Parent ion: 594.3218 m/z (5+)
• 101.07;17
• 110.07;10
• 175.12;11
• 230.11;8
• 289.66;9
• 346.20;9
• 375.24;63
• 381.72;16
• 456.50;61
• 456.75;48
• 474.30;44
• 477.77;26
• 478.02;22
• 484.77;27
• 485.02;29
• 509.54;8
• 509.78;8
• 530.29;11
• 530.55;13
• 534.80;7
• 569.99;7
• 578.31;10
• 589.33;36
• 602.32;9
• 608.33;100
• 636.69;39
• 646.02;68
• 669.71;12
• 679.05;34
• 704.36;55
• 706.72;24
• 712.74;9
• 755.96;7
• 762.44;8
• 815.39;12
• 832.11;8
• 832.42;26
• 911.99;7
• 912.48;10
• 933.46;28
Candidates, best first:
1. RVHGGALALTHKSLHEDIVTQDDVSIR (99%)
Modified residues: none
Chemical formula: C127H211N41O41
Theoretical neutral mass: 2966.5686 Da
Error: +1.3 ppm
Explained intensity: 61%
Cleavages seen: 13 of 26
Source protein: Transcriptional regulator, DeoR family (Amuc_0468, B2UNT6)
Taxon: Akkermansia muciniphila
What each peak is: 175.12 is y1, 375.24 is y3, 474.30 is y4, 589.33 is y5, 704.36 is y6, 832.42 is y7, 933.46 is y8, 578.31 is b6, 289.66 is b6 2+, 346.20 is b7 2+, 762.44 is b8, 381.72 is b8 2+, 569.99 is b16 3+, 911.99 is b17 2+, 608.33 is b17 3+, 646.02 is b18 3+, 679.05 is b19 3+, 815.39 is y7-NH3, 230.11 is int TQ, 101.07 is immonium Q, 110.07 is immonium H

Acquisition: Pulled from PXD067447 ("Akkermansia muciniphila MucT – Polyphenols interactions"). Sample origin: Akkermansia muciniphila ATCC BAA-835. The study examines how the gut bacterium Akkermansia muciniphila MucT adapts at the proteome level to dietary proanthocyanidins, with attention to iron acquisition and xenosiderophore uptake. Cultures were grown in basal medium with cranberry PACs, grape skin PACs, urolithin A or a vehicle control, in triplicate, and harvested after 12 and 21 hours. Experimental condition: strain: MucT (ATCC BAA-835); material: cells; medium: basal medium; treatment: vehicle control; time: 21 h. Proteolysis: trypsin. Acquisition: HCD on Orbitrap Exploris 480.